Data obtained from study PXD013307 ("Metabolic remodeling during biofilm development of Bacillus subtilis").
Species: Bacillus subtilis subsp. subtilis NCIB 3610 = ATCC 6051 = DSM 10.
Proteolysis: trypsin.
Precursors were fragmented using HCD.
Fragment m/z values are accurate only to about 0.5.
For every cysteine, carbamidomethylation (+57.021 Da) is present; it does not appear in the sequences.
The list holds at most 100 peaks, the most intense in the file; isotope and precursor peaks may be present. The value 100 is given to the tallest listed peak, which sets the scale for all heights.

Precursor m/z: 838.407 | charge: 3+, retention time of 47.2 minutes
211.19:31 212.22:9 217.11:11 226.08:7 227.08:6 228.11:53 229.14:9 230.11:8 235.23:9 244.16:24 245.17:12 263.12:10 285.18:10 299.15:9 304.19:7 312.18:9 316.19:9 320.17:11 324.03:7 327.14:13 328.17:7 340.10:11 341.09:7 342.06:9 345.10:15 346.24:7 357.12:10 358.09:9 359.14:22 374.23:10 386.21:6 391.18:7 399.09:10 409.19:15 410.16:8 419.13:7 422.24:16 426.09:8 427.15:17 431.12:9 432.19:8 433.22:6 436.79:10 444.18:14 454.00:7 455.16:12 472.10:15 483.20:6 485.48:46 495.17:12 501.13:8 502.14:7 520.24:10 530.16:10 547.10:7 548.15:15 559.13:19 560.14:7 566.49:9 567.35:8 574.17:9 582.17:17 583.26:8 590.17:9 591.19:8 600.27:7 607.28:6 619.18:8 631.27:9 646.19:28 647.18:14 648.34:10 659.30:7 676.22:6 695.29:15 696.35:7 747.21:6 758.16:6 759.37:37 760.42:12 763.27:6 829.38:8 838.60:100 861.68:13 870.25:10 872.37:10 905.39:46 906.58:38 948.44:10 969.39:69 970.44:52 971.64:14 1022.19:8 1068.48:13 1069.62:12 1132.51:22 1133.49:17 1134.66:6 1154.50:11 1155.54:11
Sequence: LNEDFGVQTDVYYPILSHM(ox)QK
Posterior probability: 0.99
Other possibilities: -
PTMs: oxidation on M19
Molecular formula: C113H169N27O36S
Annotation: 969.39 is y(8), 228.11 is b(2), 970.44 is y(8) M+1, 485.48 is y(8)++, 759.37 is y(6), 646.19 is y(5), 1132.51 is y(9), 559.13 is y(4), 1133.49 is y(9) M+1, 422.24 is y(3), 472.10 is b(4), 647.18 is y(5) M+1, 760.42 is y(6) M+1, 340.10 is b(3)-NH3, 357.12 is b(3), 872.37 is y(7), 619.18 is b(5), 676.22 is b(6)